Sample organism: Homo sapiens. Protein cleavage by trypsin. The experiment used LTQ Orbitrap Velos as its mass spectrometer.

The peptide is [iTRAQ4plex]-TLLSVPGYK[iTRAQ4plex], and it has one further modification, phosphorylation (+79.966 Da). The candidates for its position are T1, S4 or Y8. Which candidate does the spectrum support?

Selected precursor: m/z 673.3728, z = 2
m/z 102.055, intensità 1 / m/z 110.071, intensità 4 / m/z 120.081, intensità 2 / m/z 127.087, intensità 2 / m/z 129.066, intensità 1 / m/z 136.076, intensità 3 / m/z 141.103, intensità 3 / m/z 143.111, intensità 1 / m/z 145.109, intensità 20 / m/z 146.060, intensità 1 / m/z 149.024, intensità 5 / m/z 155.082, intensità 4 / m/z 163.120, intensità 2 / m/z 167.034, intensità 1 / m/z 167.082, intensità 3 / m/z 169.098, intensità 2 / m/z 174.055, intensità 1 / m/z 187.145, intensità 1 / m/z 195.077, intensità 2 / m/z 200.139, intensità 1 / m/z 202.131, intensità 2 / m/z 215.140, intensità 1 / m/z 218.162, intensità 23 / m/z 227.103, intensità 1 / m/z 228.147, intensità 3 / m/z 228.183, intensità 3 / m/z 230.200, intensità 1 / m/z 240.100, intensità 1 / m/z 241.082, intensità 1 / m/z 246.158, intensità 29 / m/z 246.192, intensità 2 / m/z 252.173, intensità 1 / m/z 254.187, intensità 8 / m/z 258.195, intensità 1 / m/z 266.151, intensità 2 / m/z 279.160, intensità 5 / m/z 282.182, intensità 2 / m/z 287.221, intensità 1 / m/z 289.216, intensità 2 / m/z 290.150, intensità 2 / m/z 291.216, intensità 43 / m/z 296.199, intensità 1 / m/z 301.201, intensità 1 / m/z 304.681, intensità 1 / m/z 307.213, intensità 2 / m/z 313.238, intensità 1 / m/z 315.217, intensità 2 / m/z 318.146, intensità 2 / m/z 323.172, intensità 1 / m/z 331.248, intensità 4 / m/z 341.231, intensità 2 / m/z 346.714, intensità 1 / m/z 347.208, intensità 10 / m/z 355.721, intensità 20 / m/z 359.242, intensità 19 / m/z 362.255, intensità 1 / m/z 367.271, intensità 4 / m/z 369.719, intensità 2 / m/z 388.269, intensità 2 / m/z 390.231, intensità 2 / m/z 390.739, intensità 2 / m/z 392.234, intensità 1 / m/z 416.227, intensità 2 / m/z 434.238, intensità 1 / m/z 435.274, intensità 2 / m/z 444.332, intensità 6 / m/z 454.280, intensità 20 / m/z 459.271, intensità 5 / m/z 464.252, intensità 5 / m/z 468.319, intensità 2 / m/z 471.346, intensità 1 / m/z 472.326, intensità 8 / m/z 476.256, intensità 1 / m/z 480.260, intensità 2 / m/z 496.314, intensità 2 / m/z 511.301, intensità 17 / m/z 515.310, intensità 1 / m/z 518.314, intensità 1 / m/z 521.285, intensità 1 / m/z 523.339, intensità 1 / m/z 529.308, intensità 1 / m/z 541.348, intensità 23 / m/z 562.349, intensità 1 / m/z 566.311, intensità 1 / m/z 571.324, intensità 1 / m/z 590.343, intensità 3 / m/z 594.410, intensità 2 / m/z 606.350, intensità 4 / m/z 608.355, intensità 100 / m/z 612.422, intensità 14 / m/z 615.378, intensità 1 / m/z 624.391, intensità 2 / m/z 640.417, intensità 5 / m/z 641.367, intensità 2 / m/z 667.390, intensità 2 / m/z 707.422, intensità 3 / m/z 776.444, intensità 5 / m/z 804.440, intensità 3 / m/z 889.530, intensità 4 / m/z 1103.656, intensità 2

Localized to S4: [iTRAQ4plex]-TLLS[Phospho]VPGYK[iTRAQ4plex]. b1 at 246.158, b2 at 359.242 and b3 at 472.326 will fit S4 but will not fit T1. On the basis of y2 at 454.280, y3 at 511.301 and y4 at 608.355, the site that fits is S4, not Y8.

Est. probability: 0.99
Annotation: 291.216 -> y1, 454.280 -> y2, 511.301 -> y3, 608.355 -> y4, 304.681 -> y4(2+), 707.422 -> y5, 246.158 -> b1, 359.242 -> b2, 472.326 -> b3, 590.343 -> y4-H2O, 776.444 -> y6-H3PO4, 889.530 -> y7-H3PO4, 341.231 -> b2-H2O, 541.348 -> b4-H3PO4, 640.417 -> b5-H3PO4, 218.162 -> a1, 331.248 -> a2, 444.332 -> a3, 624.391 -> p-H3PO4(2+), 127.087 -> int(PG-CO), 155.082 -> int(PG), 318.146 -> int(PGY), 136.076 -> imm. Y, 145.109 -> tag ion